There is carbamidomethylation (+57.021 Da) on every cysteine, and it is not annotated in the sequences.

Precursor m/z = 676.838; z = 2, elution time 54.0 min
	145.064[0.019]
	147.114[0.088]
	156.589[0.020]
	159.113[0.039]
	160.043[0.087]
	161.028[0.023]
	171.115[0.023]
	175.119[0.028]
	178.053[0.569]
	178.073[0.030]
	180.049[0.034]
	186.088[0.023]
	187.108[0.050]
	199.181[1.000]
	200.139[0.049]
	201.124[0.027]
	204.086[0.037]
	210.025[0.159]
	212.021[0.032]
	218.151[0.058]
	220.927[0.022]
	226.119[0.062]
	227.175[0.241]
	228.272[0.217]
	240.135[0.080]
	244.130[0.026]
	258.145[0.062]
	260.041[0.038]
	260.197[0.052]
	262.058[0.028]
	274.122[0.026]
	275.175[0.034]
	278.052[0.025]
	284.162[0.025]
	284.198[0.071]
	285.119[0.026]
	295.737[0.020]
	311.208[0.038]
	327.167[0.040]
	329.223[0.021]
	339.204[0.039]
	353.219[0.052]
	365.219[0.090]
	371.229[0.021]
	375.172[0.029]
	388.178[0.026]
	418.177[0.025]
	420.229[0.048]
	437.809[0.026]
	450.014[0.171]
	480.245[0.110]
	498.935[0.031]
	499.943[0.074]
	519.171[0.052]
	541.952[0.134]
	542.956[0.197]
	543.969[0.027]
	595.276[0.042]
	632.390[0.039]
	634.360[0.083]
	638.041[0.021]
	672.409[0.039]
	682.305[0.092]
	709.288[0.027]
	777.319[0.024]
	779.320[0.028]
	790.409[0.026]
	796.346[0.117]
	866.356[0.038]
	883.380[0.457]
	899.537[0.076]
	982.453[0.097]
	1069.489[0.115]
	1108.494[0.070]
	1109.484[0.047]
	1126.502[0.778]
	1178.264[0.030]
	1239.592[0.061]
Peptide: IIGSVSNSDDFAK
Confidence: 0.99
Modifications: none; Elemental formula: C58H93N15O22; Intensity explained: 58%; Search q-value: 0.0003; Measured neutral mass: 1351.661 Da
Labelled peaks: 147.11 = y1+ +K, 218.15 = y2+ +A, 365.22 = y3+ +F, 480.25 = y4+ +D, 595.28 = y5+ +D, 682.31 = y6+ +S, 796.35 = y7+ +N, 883.38 = y8+ +S, 982.45 = y9+ +V, 1069.49 = y10+ +S, 1126.50 = y11+ +G, 1239.59 = y12+ +I, 227.18 = b2+ +II, 284.20 = b3+ +G, 371.23 = b4+ +S, 200.14 = y2-H2O+, 201.12 = y2-NH3+, 779.32 = y7-NH3+, 866.36 = y8-NH3+, 1108.49 = y11-H2O+, 1109.48 = y11-NH3+, 353.22 = b4-H2O+, 199.18 = a2+, 159.11 = internal SV-CO, 187.11 = internal SV, 226.12 = internal GSV-H2O, 240.14 = internal IGS-H2O, 244.13 = internal GSV, 258.15 = internal IGS

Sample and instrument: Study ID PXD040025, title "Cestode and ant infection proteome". Origin (species): Temnothorax nylanderi. Proteolysis was carried out with trypsin. The spectra come from Q Exactive HF, and fragmentation was by HCD.